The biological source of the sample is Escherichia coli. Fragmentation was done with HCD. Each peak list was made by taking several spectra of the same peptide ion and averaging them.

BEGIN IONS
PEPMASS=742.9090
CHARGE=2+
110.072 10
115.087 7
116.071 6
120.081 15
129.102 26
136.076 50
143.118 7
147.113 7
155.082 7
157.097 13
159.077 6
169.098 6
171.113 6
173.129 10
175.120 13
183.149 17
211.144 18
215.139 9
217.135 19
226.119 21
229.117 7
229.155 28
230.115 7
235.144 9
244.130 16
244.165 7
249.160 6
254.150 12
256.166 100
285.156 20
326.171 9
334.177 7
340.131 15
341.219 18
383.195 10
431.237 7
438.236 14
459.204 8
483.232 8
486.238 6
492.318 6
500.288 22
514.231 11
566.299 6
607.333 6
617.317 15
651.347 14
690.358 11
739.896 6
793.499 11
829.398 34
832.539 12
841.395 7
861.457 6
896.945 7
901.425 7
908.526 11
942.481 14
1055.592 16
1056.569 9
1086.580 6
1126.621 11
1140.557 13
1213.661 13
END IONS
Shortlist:
1. ASLSAFDYLIRTK - 0.99
Modifications: none
Bond coverage: 7 of 12
Protein: Alkyl hydroperoxide reductase subunit F (ahpF, P35340)
Position in protein: 507-519
Taxon: Escherichia coli
Annotation: 120.08 is imm. F, 129.10 is y1-18, 136.08 is imm. Y, 147.11 is y1, 159.08 is b2, 244.17 is a3, 254.15 is b3-18, 607.33 is y10^2, 793.50 is y6, 908.53 is y7, 1055.59 is y8, 1126.62 is y9, 1213.66 is y10